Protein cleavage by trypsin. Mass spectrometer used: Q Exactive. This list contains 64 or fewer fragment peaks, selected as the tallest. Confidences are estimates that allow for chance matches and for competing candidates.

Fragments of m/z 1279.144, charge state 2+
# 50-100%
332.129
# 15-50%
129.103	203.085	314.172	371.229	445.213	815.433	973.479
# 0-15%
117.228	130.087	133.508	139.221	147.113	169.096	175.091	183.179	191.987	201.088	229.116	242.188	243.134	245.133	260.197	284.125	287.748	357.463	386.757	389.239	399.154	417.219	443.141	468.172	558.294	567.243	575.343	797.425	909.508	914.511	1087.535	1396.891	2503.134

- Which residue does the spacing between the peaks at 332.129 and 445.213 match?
  A residue mass of 113.084, that of leucine or isoleucine (L/I), matches the observed gap of 113.084.

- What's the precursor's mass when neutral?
  In daltons, 2556.273, from (m/z − 1.00728) × 2.

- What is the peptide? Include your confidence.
  MAEILKEVEALNENPADDSVEIK
Reliability: 99%

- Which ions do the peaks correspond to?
  y1-H2O: 129.103
y1-NH3: 130.087
y1: 147.113
internal PA: 169.096
a2: 175.091
internal AE: 201.088
b2: 203.085
internal EV: 229.116
y2-H2O: 242.188
internal EI: 243.134
y2: 260.197
internal PAD: 284.125
internal AEI: 314.172
b3: 332.129
y3-H2O: 371.229
y3: 389.239
internal PADD: 399.154
a4: 417.219
b4: 445.213
b5: 558.294
y5: 575.343
b7-H2O: 797.425
b7: 815.433
b8: 914.511
y9: 973.479
y10: 1087.535

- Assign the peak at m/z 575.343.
  The annotation at m/z 575.343 is y5, which stands for the last 5 residues (SVEIK), charge 1+.

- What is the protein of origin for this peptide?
  Putative peptidase (ygeY, A0A0B7GUD4, Treponema phagedenis), residues 214 to 236.